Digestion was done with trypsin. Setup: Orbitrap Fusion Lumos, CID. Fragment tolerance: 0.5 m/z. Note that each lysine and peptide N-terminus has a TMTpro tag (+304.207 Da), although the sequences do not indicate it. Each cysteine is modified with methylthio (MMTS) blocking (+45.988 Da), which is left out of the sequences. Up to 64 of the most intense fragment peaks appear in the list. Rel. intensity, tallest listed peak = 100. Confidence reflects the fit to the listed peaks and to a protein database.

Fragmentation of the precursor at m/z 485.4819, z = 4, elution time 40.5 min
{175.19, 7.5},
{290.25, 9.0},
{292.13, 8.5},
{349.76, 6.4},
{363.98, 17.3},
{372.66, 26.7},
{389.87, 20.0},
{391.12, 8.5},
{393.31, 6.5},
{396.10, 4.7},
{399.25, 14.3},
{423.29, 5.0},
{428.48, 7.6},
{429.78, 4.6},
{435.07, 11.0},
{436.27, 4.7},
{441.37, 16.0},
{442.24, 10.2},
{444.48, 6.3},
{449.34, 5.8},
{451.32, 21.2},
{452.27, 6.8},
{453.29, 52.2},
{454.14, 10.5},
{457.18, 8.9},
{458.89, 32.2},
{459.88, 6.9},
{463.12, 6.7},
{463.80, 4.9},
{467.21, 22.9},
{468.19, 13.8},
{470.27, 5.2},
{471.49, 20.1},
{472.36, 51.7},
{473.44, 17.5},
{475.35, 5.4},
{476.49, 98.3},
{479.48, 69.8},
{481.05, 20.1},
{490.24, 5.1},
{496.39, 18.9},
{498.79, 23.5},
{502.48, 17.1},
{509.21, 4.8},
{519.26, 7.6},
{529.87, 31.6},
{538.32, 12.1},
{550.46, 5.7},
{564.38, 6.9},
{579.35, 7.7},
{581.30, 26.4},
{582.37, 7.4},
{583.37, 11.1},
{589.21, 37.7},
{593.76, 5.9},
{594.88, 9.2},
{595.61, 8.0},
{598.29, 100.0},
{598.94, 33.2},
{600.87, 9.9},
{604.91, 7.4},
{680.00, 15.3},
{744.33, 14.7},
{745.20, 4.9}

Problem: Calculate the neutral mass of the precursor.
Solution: Evaluating 4 × (m/z − 1.00728) gives 1937.898 Da.

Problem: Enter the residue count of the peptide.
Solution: It has 12 residues.

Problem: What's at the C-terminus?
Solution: It is arginine (R).

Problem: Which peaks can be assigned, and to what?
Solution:
175.19: y1
290.25: y2
453.29: y3
581.30: y4
372.66: y5^2+
441.37: y6^2+
498.79: y7^2+
509.21: b2
472.36: b5^2+
529.87: b6^2+
598.29: b7^2+
680.00: b8^2+
589.21: b11^3+ or b7-H2O^2+
744.33: y5 or y11^2+
454.14: y3 isotope
582.37: y4 isotope

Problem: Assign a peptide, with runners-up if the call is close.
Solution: FGYRDDHYQYDR
Match confidence: 99%

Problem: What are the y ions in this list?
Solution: y1, y2, y3, y4, y5, y6 and y7.

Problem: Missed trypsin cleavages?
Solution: The missed-cleavage count is 1, with no cut after R4.

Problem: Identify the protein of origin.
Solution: Protein piccolo (PCLO, Q9Y6V0), residues 2967 to 2978.